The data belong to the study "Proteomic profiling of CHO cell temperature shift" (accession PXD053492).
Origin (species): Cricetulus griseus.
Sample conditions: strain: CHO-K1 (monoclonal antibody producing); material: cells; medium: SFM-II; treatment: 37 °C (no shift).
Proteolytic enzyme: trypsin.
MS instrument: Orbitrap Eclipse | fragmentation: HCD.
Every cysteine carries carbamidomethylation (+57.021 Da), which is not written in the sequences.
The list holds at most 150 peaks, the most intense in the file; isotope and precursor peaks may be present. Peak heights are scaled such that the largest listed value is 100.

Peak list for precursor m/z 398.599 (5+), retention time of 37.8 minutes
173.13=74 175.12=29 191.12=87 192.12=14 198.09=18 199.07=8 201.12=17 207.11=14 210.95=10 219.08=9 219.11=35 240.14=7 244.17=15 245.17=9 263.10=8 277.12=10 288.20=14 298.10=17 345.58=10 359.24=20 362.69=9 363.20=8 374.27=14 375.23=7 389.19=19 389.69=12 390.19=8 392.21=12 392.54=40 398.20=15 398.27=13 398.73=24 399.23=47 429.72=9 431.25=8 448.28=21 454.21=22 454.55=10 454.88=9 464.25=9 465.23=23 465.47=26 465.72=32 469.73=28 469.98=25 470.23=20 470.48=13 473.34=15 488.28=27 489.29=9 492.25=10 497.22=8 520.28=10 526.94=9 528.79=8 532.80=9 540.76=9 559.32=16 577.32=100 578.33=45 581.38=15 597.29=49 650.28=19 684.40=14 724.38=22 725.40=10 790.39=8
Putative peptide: ICHCFSKDEKPVEAIR (90%)
Modified residues: only the fixed ones; Intensity explained: 10%; Backbone bonds with an ion: 7 of 15; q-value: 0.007; Measured neutral mass: 1987.959 Da
Labelled peaks: y1 (175.12) | y2 (288.20) | y3 (359.24) | y4 (488.28) | y6 (684.40) | y9++ (528.79) | y13+++ (526.94) | y9-NH3++ (520.28)